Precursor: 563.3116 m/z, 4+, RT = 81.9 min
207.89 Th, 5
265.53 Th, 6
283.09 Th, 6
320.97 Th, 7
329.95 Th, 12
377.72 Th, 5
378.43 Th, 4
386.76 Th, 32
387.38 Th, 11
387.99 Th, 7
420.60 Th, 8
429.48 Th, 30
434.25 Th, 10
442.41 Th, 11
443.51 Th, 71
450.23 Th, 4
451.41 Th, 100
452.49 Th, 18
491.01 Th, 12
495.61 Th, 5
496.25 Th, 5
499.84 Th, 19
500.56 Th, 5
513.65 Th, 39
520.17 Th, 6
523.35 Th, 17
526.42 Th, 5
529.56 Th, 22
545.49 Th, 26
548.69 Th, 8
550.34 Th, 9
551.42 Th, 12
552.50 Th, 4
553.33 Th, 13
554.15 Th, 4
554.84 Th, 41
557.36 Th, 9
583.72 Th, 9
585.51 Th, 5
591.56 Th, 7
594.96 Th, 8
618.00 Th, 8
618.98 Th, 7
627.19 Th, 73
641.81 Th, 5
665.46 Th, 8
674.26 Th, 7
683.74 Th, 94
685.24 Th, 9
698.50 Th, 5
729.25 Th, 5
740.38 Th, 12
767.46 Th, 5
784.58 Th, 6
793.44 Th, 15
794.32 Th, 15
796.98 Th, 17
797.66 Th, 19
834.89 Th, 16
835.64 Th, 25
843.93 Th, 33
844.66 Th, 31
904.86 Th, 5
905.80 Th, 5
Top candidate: unidentified

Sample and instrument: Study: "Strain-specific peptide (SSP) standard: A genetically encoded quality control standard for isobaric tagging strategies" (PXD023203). The sample originates from Mus musculus. Enzymatic digestion was performed using trypsin. Fragment spectra were generated by CID and measured on Orbitrap Eclipse. Fragment masses are of low resolution, good to about 0.5 m/z.